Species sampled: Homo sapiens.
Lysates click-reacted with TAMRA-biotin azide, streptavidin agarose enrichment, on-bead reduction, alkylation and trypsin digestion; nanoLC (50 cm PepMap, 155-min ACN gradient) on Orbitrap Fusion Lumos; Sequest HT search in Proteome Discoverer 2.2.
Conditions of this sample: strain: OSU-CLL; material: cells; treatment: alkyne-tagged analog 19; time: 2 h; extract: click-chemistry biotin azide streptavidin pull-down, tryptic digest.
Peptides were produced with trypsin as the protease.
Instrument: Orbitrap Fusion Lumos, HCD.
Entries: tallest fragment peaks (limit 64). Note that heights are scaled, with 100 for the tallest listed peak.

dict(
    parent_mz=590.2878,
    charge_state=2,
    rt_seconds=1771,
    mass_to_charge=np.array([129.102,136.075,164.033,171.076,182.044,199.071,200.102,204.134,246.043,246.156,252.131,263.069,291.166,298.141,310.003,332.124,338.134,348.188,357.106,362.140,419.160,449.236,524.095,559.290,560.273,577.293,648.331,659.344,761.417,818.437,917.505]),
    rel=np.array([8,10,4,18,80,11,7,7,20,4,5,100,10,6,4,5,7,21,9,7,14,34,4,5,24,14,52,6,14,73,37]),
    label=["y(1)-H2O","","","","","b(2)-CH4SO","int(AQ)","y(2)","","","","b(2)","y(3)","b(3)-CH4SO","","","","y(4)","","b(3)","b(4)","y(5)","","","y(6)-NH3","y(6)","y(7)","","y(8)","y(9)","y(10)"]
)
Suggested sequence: DM(+15.99)VGIAQTGSGK (0.99)
Elemental formula: C47H82N14O19S
Intensity explained: 71%
Bond coverage: 9 of 11
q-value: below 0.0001
Protein's organism: Homo sapiens
Neutral mass: 1178.561 Da
Stretches of unproven order: D1-M2, G11-K12